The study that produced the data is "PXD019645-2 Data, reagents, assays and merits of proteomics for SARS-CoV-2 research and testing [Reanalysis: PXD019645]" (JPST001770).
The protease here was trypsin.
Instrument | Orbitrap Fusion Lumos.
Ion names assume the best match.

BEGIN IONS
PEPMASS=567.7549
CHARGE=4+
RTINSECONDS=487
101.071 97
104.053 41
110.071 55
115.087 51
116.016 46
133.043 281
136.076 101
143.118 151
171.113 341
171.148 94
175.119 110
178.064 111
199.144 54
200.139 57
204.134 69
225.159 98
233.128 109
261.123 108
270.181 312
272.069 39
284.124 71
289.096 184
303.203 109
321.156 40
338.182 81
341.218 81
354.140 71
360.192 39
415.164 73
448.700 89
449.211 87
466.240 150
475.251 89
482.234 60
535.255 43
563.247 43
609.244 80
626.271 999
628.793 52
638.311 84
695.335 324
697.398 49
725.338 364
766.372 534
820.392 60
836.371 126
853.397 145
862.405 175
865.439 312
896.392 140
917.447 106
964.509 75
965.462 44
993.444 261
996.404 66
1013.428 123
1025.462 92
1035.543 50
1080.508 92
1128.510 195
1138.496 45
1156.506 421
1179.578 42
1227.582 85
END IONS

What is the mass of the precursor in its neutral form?
With 1.00728 as the proton mass, (m/z − 1.00728) × 4 = 2266.990 Da.

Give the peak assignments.
175.119 is y1, 338.182 is y2, 466.240 is y3, 626.271 is y4, 725.338 is y5, 853.397 is y6, 1013.428 is y7, 354.140 is b3, 482.234 is b4, 896.392 is b8, 448.700 is b8++, 993.444 is b9, 1156.506 is b10, 321.156 is y2-NH3, 449.211 is y3-NH3, 609.244 is y4-NH3, 836.371 is y6-NH3, 996.404 is y7-NH3, 1138.496 is b10-H2O, 1128.510 is a10, 563.247 is parent-H2O++++, 233.128 is PY-CO internal, 261.123 is PY internal, 284.124 is PGE internal, 289.096 is C(cam)Q internal, 360.192 is PYV internal, 415.164 is PGEM internal, 101.071 is immonium Q, 104.053 is immonium M, 110.071 is immonium H, 133.043 is immonium C(cam), 136.076 is immonium Y

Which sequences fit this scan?
- DTHKPGEMPYVC(cam)QVC(cam)QYR | 0.99